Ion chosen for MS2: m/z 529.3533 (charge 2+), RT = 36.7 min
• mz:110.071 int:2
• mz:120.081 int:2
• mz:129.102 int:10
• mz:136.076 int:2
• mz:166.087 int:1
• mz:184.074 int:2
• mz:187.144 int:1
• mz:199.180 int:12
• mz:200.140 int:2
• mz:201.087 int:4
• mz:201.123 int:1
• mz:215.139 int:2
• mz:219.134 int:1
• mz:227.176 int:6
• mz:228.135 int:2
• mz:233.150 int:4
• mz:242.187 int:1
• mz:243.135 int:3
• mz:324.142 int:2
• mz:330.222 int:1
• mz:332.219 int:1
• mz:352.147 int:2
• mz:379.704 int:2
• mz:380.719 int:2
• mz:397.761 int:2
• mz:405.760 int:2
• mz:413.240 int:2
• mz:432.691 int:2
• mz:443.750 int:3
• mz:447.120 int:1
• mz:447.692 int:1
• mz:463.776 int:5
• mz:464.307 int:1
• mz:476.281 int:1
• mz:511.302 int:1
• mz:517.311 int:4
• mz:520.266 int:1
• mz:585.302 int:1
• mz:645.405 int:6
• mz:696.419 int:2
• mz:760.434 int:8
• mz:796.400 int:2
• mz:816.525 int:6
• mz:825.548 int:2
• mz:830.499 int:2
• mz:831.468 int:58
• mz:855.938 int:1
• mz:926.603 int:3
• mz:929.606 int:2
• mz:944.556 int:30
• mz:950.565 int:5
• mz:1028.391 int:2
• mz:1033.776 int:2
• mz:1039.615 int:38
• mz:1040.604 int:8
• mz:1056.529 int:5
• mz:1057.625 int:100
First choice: KIKEKVVTL
Match probability: 90%
Formula: C49H92N12O13
Theoretical neutral mass: 1056.6907 Da
Explained intensity: 5%
Bond coverage: 5 of 8
Protein's organism: Homo sapiens
Order not shown by the fragments: K3-V6
Peak identities: {"y7": 816.525, "y2": 233.150, "b8": 926.603, "y8": 929.606, "y2-H2O": 215.139, "b2": 242.187, "y3": 332.219}

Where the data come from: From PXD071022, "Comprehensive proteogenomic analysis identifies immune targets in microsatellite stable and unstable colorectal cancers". Taxonomy: Homo sapiens. Recorded for this sample: material: primary tumor tissue (colon); clinical group: colorectal adenocarcinoma; extract: HLA class I peptides (W6/32 immunoprecipitation). Take into account that no protease digestion was applied to these peptides. Which instrument? Orbitrap Ascend.